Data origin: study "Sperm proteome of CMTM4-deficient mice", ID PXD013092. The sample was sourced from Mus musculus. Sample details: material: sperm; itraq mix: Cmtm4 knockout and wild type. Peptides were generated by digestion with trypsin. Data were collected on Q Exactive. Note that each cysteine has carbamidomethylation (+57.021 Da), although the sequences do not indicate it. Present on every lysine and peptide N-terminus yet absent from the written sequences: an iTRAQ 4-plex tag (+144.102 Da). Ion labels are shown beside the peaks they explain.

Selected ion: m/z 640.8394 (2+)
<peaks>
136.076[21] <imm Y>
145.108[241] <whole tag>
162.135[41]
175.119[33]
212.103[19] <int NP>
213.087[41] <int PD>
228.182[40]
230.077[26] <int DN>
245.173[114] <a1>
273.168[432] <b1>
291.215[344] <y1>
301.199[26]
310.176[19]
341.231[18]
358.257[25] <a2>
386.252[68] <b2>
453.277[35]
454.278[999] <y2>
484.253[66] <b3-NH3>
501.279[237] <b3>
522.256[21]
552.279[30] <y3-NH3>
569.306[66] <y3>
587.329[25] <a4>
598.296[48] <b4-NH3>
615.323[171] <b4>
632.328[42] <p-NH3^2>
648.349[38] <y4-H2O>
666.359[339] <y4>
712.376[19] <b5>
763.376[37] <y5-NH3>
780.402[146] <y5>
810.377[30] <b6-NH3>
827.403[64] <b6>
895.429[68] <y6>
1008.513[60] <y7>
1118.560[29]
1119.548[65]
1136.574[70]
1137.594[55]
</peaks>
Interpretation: QIDNPDYK
Match confidence: 0.99
PTMs: only the fixed ones
Chemical formula: C51[13C]6H89N13[15N]2O18
Mass error: -0.7 ppm
Bonds covered: 7 of 7
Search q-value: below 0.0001
From protein: Calreticulin (Calr, P14211)
Protein positions: 279-286
Organism: Mus musculus
Precursor neutral mass: 1279.664 Da
Stretches of unproven order: none